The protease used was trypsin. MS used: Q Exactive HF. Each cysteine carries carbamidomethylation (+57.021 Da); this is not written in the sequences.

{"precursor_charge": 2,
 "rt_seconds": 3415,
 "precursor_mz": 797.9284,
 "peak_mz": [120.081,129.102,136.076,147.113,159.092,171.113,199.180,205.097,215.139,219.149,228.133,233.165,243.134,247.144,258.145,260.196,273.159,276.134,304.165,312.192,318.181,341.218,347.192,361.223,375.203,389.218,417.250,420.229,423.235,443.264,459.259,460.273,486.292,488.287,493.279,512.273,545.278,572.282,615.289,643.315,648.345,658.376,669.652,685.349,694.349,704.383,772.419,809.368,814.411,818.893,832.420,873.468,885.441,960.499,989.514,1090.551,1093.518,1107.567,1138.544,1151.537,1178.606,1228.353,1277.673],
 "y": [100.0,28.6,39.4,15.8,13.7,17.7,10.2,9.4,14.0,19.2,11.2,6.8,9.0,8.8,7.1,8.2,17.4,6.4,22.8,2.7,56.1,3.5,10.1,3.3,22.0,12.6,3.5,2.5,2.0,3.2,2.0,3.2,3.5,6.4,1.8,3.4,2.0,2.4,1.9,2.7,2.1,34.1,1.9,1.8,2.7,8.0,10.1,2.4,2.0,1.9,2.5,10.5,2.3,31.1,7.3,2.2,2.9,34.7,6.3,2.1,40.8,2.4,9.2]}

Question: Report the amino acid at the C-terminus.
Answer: K, that is, lysine.

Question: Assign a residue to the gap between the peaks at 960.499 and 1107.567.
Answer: The observed gap, 147.068, agrees with the residue mass of phenylalanine (F), 147.068.

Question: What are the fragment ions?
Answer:
- y1 +K, 147.11
- y3 +AE, 347.19
- y4 +L, 460.27
- y6 +PT, 658.38
- y7 +N, 772.42
- y8 +T, 873.47
- y9 +S, 960.50
- y10 +F, 1107.57
- y11 +A, 1178.61
- y12 +V, 1277.67
- b2 +IG, 171.11
- b3 +F, 318.18
- b4 +V, 417.25
- b5 +A, 488.29
- y1-H2O, 129.10
- y2-H2O, 258.15
- y10-NH3, 1090.55
- y10-H2O²⁺, 545.28
- b7-H2O, 704.38
- int. GF, 205.10
- int. TL, 215.14
- int. FV-CO, 219.15
- int. FV, 247.14
- int. GFV, 304.17
- int. PTL, 312.19
- int. GFVA, 375.20
- int. PTLAE, 512.27
- F immonium, 120.08

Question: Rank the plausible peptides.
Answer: {"IGFVAFSTNPTLAEK": "near certain"}